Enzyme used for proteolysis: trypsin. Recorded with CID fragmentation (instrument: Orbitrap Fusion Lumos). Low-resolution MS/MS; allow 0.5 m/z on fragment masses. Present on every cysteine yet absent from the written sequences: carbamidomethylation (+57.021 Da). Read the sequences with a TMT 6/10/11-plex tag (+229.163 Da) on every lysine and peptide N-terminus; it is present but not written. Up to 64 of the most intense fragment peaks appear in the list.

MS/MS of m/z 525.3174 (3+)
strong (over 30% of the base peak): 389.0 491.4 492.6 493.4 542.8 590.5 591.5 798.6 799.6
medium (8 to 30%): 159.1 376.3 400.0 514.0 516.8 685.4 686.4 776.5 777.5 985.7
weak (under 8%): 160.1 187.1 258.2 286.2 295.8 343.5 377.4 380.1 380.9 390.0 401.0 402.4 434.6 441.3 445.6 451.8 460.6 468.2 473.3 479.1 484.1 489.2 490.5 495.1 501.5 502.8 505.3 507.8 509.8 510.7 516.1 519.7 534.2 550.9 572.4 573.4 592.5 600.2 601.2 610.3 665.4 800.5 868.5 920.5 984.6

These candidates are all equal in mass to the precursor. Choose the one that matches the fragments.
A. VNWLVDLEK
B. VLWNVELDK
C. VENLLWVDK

C, namely VENLLWVDK.

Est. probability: 99%
Explained peaks: 159.1: W immonium; 295.8: y3 2+; 343.5: b4 2+; 376.3: y1; 377.4: y1 iso1; 389.0: y4 2+; 400.0: b5 2+; 445.6: y5 2+; 473.3: y2-H2O; 491.4: y2; 492.6: b6 2+; 542.8: b7 2+; 590.5: y3; 685.4: b4; 776.5: y4; 798.6: b5; 984.6: b6; 985.7: y6-NH3